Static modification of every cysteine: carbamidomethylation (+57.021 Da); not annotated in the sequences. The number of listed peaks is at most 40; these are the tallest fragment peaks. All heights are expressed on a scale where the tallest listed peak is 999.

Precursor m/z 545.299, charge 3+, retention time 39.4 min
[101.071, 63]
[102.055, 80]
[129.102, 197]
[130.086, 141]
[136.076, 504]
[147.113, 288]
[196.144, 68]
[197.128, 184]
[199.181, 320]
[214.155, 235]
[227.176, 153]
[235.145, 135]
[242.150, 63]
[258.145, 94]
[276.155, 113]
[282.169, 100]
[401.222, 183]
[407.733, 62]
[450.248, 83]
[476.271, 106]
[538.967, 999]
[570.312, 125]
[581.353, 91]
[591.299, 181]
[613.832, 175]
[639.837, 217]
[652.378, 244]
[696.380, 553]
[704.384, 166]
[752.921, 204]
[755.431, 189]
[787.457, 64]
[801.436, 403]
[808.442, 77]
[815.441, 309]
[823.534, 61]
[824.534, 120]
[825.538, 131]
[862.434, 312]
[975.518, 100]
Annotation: [(147.113, "y1"), (276.155, "y2"), (476.271, "y4"), (591.299, "y5"), (704.384, "y6"), (801.436, "y7"), (401.222, "y7(2+)"), (639.837, "y11(2+)"), (696.380, "y12(2+)"), (752.921, "y13(2+)"), (242.150, "b2"), (129.102, "y1-H2O"), (130.086, "y1-NH3"), (258.145, "y2-H2O"), (652.378, "b6-NH3"), (815.441, "b7-NH3"), (407.733, "b7-H2O(2+)"), (570.312, "b10-H2O(2+)"), (613.832, "b11-H2O(2+)"), (101.071, "a1"), (214.155, "a2"), (538.967, "parent-H2O(3+)"), (199.181, "int. LL-CO"), (227.176, "int. LL"), (102.055, "E immonium"), (136.076, "Y immonium")]
Call: QLLSRAYPLDSLEK with an M+1 precursor
Estimated probability: 50%
Lower-ranked matches: Q[+0.9840]LLSRAYPLDSLEK (prob. 35%)
Deamidation and a 13C precursor both add about 1 Da.
Protein match: Rab GTPase-binding effector protein 2 (RABEP2, Q9H5N1)
Protein's organism: Homo sapiens
Neutral mass: 1632.875 Da (M+1 peak)

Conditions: The biological material was derived from Homo sapiens. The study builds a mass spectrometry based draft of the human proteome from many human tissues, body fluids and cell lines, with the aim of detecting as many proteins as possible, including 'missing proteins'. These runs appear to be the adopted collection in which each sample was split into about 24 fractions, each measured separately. Enzymatic digestion was performed using trypsin. The peptide ions were fragmented by HCD.